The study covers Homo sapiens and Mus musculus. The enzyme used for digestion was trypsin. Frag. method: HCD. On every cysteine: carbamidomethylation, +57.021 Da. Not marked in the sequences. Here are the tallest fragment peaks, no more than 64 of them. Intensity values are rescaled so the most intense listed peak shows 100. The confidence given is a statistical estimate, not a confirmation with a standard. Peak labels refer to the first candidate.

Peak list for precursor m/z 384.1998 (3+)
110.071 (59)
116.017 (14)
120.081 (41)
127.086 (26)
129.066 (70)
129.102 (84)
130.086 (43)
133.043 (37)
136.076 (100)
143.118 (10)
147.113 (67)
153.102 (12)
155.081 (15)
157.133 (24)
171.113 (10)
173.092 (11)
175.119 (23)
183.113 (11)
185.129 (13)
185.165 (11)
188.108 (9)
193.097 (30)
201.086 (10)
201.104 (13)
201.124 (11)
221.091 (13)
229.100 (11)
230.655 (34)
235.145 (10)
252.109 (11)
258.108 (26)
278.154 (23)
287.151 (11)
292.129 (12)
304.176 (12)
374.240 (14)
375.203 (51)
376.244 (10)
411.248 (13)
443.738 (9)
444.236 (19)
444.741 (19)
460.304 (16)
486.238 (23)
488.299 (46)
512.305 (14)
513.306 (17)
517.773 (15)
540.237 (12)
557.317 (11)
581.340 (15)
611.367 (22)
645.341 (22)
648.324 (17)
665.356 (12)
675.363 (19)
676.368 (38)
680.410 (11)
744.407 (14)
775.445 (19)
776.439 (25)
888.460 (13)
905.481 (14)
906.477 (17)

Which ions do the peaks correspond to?
F immonium 120.081, y1-H2O 129.102, y1-NH3 130.086, C(cam) immonium 133.043, y1 147.113, b3^2 188.108, y2 278.154, b2-NH3 287.151, b2 304.176, y3 375.203, a4 460.304, y4-NH3 486.238, b4 488.299, b5 648.324

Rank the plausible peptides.
FRALCQPMK
Confidence: almost certain
Other contenders: -

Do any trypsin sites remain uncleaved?
Count: 1. Location: after R2.

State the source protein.
Spectrin beta chain (Sptbn2, Q68FG2, Mus musculus), residues 1470 to 1478.